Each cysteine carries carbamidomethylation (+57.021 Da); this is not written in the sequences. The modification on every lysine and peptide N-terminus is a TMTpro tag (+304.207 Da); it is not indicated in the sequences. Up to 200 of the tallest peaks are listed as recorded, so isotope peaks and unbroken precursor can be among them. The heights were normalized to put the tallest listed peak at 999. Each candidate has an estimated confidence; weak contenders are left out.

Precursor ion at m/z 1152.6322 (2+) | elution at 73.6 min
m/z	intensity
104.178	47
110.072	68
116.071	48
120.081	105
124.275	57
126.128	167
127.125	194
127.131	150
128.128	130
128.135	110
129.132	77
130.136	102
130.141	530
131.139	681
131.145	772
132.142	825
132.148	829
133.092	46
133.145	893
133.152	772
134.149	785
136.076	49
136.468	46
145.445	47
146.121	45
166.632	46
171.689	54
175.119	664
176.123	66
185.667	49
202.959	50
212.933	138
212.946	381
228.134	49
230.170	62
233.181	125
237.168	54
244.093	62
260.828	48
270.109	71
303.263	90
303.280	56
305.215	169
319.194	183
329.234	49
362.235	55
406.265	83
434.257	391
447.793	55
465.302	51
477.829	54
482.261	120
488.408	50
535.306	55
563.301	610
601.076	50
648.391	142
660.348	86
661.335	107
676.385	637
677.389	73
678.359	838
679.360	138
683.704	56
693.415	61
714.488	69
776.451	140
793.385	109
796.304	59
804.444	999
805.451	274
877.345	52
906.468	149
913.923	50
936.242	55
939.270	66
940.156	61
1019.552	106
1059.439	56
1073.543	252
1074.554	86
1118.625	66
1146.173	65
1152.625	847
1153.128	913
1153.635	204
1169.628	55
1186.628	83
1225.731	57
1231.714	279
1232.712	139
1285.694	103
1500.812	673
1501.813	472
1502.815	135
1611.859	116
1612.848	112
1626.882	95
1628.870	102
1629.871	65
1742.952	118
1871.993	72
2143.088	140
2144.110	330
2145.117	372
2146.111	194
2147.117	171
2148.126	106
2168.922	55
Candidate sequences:
* EEIQPGDIVIIDQFIDR: very strong
Modifications: only the fixed ones
Theoretical neutral mass: 2303.2334 Da
Bonds covered: 11 of 16
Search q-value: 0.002
Order not shown by the fragments: P5-D7, Q13-D16
Annotated peaks: Imm-F at 120.081 | reporter at 126.128 | reporter at 127.125 | reporter at 127.131 | reporter at 128.128 | reporter at 128.135 | reporter at 129.132 | reporter at 130.136 | reporter at 130.141 | reporter at 131.139 | reporter at 131.145 | reporter at 132.142 | reporter at 132.148 | reporter at 133.145 | reporter at 133.152 | reporter at 134.149 | y1 at 175.119 | y1 M+1 at 176.123 | int. DQ at 244.093 | int. PGD at 270.109 | whole tag at 305.215 | a1 at 406.265 | b1 at 434.257 | int. PGDIV at 482.261 | a2 at 535.306 | b2 at 563.301 | a3 at 648.391 | y5-H2O at 660.348 | y5-NH3 at 661.335 | b3 at 676.385 | b3 M+1 at 677.389 | y5 at 678.359 | y5 M+1 at 679.360 | a4 at 776.451 | y6 at 793.385 | b4 at 804.444 | b4 M+1 at 805.451 | y7 at 906.468 | y8 at 1019.552 | b7 at 1073.543 | b7 M+1 at 1074.554 | y9 at 1118.625 | parent++ at 1152.625 | parent++ M+1 at 1153.128 | parent++ M+2 at 1153.635 | b8 at 1186.628 | y10 at 1231.714 | y10 M+1 at 1232.712 | b9 at 1285.694 | y13 at 1500.812 | y13 M+1 at 1501.813 | y13 M+2 at 1502.815 | b12 at 1626.882 | y14 at 1628.870 | y14 M+1 at 1629.871

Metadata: Species: Homo sapiens. Digestion of the proteins employed trypsin. Fragmentation was carried out by HCD, with Q Exactive HF as the instrument.